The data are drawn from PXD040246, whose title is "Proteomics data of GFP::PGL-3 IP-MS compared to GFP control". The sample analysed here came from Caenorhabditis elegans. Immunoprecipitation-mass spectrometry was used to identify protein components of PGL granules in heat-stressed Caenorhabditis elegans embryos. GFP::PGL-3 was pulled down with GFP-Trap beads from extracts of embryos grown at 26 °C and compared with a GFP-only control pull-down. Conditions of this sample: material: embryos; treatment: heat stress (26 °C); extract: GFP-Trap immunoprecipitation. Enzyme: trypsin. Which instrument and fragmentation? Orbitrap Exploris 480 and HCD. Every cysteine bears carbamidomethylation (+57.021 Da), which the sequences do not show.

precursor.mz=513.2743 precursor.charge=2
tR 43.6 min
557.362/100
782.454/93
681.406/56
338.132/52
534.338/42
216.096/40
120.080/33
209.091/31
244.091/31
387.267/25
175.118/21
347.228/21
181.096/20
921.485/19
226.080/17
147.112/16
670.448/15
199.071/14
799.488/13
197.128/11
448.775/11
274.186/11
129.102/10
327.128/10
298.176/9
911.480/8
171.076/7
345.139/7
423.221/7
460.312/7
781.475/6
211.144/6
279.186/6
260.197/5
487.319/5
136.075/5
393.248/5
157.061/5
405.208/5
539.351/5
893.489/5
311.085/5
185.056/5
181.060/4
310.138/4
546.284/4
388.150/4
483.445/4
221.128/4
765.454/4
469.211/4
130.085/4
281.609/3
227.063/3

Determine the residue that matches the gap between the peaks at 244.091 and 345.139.
Delta = 101.048; match: threonine (T) (residue mass 101.048).

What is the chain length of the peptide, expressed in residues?
Residue count: 8.

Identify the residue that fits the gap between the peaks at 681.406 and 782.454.
The distance between the peaks is 101.048, which fits the residue mass of threonine (T), 101.048.

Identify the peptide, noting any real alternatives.
NETFFIVR
Confidence in the match: 99%

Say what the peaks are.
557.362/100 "n/a"
782.454/93 "y6"
681.406/56 "y5"
338.132/52 "n/a"
534.338/42 "y4"
216.096/40 "a2"
120.080/33 "F immonium"
209.091/31 "n/a"
244.091/31 "b2"
387.267/25 "y3"
175.118/21 "y1"
347.228/21 "n/a"
181.096/20 "n/a"
921.485/19 "n/a"
226.080/17 "b2-H2O"
147.112/16 "n/a"
670.448/15 "n/a"
199.071/14 "n/a"
799.488/13 "n/a"
197.128/11 "n/a"
448.775/11 "n/a"
274.186/11 "y2"
129.102/10 "n/a"
327.128/10 "b3-H2O"
298.176/9 "n/a"
911.480/8 "n/a"
171.076/7 "n/a"
345.139/7 "b3"
423.221/7 "n/a"
460.312/7 "n/a"
781.475/6 "n/a"
211.144/6 "n/a"
279.186/6 "n/a"
260.197/5 "n/a"
487.319/5 "n/a"
136.075/5 "n/a"
393.248/5 "n/a"
157.061/5 "n/a"
405.208/5 "n/a"
539.351/5 "n/a"
893.489/5 "y7-H2O"
311.085/5 "n/a"
185.056/5 "n/a"
181.060/4 "n/a"
310.138/4 "n/a"
546.284/4 "n/a"
388.150/4 "n/a"
483.445/4 "n/a"
221.128/4 "n/a"
765.454/4 "n/a"
469.211/4 "n/a"
130.085/4 "n/a"
281.609/3 "n/a"
227.063/3 "b2-NH3"

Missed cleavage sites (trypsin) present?
It has none.

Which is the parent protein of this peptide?
Ankyrin repeat and LEM domain-containing protein 1 homolog (lem-3, G5EGA3), residues 137 to 144.